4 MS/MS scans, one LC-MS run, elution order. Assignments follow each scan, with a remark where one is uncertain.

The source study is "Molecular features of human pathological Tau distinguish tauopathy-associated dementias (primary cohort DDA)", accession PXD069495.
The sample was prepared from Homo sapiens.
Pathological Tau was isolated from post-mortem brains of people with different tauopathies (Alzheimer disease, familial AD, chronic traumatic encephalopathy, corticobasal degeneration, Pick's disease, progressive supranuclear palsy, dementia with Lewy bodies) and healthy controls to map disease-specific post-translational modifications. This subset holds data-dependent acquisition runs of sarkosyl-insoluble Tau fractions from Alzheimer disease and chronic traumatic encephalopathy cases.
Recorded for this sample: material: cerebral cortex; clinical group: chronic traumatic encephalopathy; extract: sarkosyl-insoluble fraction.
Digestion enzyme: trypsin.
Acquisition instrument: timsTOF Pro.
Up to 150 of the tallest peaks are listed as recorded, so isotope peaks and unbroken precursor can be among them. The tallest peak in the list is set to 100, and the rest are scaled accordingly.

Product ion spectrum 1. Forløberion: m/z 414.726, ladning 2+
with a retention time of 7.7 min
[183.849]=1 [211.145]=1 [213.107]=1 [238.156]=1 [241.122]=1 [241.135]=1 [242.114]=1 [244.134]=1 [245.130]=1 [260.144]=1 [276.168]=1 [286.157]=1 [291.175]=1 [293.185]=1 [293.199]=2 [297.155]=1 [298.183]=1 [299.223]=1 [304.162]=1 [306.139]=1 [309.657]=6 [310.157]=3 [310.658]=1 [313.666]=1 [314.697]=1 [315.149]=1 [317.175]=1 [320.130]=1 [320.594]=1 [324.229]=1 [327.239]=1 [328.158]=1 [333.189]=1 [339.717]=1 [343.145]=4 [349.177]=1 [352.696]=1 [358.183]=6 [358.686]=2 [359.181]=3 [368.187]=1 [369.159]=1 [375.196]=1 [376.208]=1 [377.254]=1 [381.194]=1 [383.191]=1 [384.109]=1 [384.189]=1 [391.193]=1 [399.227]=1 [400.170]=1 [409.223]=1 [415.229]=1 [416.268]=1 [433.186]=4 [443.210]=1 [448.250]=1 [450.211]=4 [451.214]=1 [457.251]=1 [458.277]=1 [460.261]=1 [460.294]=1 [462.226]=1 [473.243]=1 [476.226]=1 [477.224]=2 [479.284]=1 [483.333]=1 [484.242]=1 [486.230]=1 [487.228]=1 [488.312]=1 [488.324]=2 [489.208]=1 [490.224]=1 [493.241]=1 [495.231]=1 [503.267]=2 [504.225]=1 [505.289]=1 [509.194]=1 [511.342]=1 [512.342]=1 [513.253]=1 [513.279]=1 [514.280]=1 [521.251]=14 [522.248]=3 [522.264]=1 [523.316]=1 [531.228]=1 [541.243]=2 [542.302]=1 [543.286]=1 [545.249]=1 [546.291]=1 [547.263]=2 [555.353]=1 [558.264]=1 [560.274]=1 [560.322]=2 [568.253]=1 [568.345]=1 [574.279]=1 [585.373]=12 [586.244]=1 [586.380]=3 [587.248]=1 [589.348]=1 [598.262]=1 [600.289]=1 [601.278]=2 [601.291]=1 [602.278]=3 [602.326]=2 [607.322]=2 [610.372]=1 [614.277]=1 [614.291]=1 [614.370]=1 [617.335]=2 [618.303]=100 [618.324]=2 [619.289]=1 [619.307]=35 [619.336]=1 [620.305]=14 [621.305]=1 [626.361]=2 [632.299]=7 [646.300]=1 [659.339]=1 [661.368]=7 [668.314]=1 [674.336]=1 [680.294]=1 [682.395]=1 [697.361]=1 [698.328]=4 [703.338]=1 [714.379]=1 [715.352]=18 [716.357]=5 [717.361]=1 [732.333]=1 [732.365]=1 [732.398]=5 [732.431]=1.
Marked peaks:
m/z 276.168: y2 +TR
m/z 450.211: y3 +C[Propionamide]
m/z 521.251: y4 +A
m/z 618.303: y5 +P
m/z 309.657: y5++
m/z 715.352: y6 +P
m/z 358.183: y6++
m/z 211.145: b2 +LP
m/z 433.186: y3-NH3
m/z 504.225: y4-NH3
m/z 600.289: y5-H2O
m/z 601.278: y5-NH3
m/z 698.328: y6-NH3
m/z 349.177: y6-H2O++
m/z 343.145: internal PAC[Propionamide]
m/z 541.243: internal PPAC[Propionamide]T
m/z 310.157: y5++ isotope
m/z 310.658: y5++ 2nd isotope
m/z 358.686: y6++ isotope
m/z 451.214: y3 isotope
m/z 601.291: y5-H2O isotope
m/z 619.307: y5 isotope
m/z 620.305: y5 2nd isotope
m/z 621.305: y5 3rd isotope
m/z 716.357: y6 isotope
m/z 717.361: y6 2nd isotope
Best match: LPPAC[Propionamide]TR
Probability correct: 0.99
Calculated monoisotopic mass: 827.4324 Da
Specificity: one end was not made by the enzyme
Residues the ladder does not order: T6-R7

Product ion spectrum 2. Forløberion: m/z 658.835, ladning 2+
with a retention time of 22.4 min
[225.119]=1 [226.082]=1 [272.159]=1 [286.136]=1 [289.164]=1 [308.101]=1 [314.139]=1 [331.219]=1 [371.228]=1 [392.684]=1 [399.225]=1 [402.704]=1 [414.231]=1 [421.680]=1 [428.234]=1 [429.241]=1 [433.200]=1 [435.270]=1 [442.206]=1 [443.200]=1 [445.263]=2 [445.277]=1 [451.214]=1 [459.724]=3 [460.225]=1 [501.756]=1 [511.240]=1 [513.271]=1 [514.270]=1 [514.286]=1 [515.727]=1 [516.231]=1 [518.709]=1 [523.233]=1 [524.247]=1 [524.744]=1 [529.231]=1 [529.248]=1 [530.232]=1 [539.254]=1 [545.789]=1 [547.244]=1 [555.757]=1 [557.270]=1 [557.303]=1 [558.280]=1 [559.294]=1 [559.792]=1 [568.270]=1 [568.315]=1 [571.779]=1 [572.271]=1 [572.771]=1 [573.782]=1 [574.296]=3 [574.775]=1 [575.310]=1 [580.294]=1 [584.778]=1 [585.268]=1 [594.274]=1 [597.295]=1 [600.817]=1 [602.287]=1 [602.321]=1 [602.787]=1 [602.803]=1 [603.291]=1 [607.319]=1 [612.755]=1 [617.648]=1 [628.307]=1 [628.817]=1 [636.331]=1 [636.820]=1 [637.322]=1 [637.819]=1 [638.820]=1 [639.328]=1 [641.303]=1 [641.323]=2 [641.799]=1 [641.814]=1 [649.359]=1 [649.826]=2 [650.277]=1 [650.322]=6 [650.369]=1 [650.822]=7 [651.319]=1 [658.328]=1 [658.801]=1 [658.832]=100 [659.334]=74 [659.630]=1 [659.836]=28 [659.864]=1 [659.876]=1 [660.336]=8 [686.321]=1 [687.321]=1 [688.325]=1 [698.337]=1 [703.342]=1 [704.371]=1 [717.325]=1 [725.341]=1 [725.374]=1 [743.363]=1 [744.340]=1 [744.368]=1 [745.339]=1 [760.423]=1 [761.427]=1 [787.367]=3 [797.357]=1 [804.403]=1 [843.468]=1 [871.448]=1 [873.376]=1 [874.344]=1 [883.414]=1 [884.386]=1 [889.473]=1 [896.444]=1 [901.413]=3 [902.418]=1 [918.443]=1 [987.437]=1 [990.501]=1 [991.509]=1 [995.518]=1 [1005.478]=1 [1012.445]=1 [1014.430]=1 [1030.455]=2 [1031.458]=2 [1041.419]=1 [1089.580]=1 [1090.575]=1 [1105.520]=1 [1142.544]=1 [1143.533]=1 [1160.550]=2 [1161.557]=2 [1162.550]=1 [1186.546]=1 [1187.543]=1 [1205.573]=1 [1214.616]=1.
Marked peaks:
m/z 331.219: y2 +RR
m/z 445.263: y3 +N
m/z 574.296: y4 +E
m/z 703.342: y5 +E
m/z 804.403: y6 +T
m/z 402.704: y6++
m/z 918.443: y7 +N
m/z 459.724: y7++
m/z 524.247: y8++ +E
m/z 573.782: y9++ +V
m/z 602.287: y10++ +G
m/z 399.225: b4
m/z 513.271: b5 +N
m/z 743.363: b7 +TE
m/z 1142.544: b10 +ENR
m/z 571.779: b10++
m/z 428.234: y3-NH3
m/z 557.270: y4-NH3
m/z 686.321: y5-NH3
m/z 787.367: y6-NH3
m/z 901.413: y7-NH3
m/z 451.214: y7-NH3++
m/z 1030.455: y8-NH3
m/z 515.727: y8-NH3++
m/z 1186.546: y10-NH3
m/z 597.295: b6-NH3
m/z 725.341: b7-H2O
m/z 371.228: a4
m/z 649.826: prec-H2O++
m/z 650.322: prec-NH3++
m/z 658.832: prec++
m/z 429.241: y3-NH3 isotope
m/z 460.225: y7++ isotope
m/z 516.231: y8-NH3++ isotope
m/z 524.744: y8++ isotope
m/z 602.787: y10++ isotope
m/z 603.291: y10++ 2nd isotope
m/z 650.822: prec-NH3++ isotope
m/z 651.319: prec-NH3++ 2nd isotope
m/z 659.334: prec++ isotope
m/z 659.836: prec++ 2nd isotope
m/z 660.336: prec++ 3rd isotope
m/z 687.321: y5-NH3 isotope
m/z 688.325: y5-NH3 2nd isotope
m/z 902.418: y7-NH3 isotope
m/z 1031.458: y8-NH3 isotope
m/z 1187.543: y10-NH3 isotope
Best match: IGVENTEENRR
Probability correct: 0.99
Calculated monoisotopic mass: 1315.6480 Da
Organism: Homo sapiens
Specificity: one end was not made by the enzyme
Residues the ladder does not order: none

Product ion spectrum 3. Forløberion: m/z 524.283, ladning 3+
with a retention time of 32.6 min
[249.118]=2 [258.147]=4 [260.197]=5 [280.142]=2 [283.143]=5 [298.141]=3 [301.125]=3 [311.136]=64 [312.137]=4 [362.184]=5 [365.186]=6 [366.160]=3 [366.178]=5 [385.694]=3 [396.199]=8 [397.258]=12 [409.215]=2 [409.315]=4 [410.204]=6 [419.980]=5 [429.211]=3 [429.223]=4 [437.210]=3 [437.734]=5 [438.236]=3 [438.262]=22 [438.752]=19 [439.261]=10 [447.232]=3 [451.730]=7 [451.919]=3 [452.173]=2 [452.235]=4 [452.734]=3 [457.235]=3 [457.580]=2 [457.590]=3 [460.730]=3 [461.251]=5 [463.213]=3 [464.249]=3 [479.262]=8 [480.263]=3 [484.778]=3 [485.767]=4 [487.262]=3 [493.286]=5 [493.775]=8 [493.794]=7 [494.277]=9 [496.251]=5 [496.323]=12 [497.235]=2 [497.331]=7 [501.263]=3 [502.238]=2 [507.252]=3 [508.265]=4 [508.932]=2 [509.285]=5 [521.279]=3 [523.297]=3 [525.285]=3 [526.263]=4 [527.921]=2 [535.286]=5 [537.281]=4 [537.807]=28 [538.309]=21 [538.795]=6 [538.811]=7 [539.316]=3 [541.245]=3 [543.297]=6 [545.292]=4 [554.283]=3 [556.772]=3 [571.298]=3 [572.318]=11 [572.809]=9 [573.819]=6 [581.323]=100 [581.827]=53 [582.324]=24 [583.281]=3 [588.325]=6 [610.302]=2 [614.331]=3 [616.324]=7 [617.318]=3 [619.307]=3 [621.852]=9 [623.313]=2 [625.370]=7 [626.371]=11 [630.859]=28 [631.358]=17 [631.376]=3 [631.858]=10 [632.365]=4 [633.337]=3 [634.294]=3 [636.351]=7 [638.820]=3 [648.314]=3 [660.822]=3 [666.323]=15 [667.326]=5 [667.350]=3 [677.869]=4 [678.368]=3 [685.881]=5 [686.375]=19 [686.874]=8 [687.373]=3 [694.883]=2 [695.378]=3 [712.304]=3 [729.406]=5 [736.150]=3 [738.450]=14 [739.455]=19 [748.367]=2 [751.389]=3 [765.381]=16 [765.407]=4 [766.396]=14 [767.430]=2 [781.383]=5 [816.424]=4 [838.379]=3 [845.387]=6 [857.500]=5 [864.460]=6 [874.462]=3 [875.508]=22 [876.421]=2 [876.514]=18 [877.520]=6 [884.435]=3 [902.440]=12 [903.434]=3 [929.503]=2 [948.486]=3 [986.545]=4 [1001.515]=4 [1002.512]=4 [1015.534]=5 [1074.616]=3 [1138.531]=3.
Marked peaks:
m/z 260.197: y2 +LK
m/z 397.258: y3 +H
m/z 496.323: y4 +V
m/z 625.370: y5 +E
m/z 738.450: y6 +L
m/z 875.508: y7 +H
m/z 438.262: y7++
m/z 1074.616: y9 +AQ
m/z 537.807: y9++
m/z 581.323: y10++ +S
m/z 630.859: y11++ +V
m/z 694.883: y12++ +Q
m/z 311.136: b3 +[Glu->pyro-Glu]-EAQ
m/z 410.204: b4 +V
m/z 497.235: b5 +S
m/z 857.500: y7-H2O
m/z 986.545: y8-NH3
m/z 493.286: y8-H2O++
m/z 493.775: y8-NH3++
m/z 572.318: y10-H2O++
m/z 572.809: y10-NH3++
m/z 621.852: y11-H2O++
m/z 685.881: y12-H2O++
m/z 686.375: y12-NH3++
m/z 283.143: a3
m/z 258.147: internal VSA
m/z 366.178: internal EVH
m/z 479.262: internal HLEV
m/z 312.137: b3 isotope
m/z 480.263: internal HLEV isotope
m/z 494.277: y8-NH3++ isotope
m/z 497.331: y4 isotope
m/z 538.309: y9++ isotope
m/z 538.811: y9++ 2nd isotope
m/z 539.316: y9++ 3rd isotope
m/z 581.827: y10++ isotope
m/z 582.324: y10++ 2nd isotope
m/z 631.358: y11++ isotope
m/z 631.858: y11++ 2nd isotope
m/z 632.365: y11++ 3rd isotope
m/z 686.874: y12-NH3++ isotope
m/z 687.373: y12-NH3++ 2nd isotope
m/z 695.378: y12++ isotope
m/z 876.514: y7 isotope
m/z 877.520: y7 2nd isotope
Best match: [Glu->pyro-Glu]-EAQVSAQHLEVHLK
Probability correct: 0.75
Also possible: something else [0.25]

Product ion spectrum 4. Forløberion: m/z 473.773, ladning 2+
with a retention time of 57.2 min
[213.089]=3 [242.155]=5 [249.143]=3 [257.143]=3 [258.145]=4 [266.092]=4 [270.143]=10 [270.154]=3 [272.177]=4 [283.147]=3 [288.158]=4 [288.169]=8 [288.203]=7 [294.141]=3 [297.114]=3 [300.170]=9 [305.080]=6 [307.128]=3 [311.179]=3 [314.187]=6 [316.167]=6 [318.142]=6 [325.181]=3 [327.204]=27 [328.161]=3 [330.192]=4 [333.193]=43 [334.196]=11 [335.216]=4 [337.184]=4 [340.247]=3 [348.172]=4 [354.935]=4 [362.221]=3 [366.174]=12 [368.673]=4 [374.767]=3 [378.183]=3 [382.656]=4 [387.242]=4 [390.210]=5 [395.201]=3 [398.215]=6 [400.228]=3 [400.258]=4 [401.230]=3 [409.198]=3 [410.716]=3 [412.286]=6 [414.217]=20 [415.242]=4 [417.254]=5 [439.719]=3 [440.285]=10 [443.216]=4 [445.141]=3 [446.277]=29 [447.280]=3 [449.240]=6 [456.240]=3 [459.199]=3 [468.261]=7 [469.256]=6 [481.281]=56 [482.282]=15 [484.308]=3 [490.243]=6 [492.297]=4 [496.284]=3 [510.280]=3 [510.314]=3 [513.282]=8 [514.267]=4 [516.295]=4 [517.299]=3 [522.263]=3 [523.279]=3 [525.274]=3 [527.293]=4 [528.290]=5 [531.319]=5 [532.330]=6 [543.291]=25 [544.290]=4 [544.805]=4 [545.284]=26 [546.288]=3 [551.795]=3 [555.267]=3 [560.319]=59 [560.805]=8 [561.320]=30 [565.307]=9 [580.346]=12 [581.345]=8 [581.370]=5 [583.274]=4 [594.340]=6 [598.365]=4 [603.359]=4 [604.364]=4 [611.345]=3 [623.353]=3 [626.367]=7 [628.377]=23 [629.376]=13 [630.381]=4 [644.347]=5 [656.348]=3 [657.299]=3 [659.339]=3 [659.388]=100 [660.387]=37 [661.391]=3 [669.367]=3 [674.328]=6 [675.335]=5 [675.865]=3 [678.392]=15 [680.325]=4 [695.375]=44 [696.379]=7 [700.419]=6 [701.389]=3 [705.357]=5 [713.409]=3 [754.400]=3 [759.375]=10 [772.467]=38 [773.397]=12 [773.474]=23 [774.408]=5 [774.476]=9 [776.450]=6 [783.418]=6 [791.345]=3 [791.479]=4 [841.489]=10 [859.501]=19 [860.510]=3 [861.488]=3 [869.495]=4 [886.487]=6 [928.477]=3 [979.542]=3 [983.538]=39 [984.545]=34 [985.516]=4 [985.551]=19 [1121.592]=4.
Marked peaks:
m/z 333.193: y2 +WK
m/z 446.277: y3 +L
m/z 560.319: y4 +N
m/z 659.388: y5 +V
m/z 330.192: y5++
m/z 772.467: y6 +L
m/z 859.501: y7 +S
m/z 288.158: b3 +SSL
m/z 316.167: y2-NH3
m/z 543.291: y4-NH3
m/z 841.489: y7-H2O
m/z 270.143: b3-H2O
m/z 783.418: b7-NH3
m/z 327.204: internal LVN
m/z 414.217: internal NLW
m/z 440.285: internal LVNL
m/z 513.282: internal VNLW
m/z 334.196: y2 isotope
m/z 447.280: y3 isotope
m/z 544.290: y4-NH3 isotope
m/z 561.320: y4 isotope
m/z 660.387: y5 isotope
m/z 661.391: y5 2nd isotope
m/z 773.474: y6 isotope
m/z 774.476: y6 2nd isotope
m/z 860.510: y7 isotope
Best match: SSLVNLWK
Probability correct: 0.99
Calculated monoisotopic mass: 945.5284 Da
Organism: Homo sapiens
Specificity: one end was not made by the enzyme
Residues the ladder does not order: W7-K8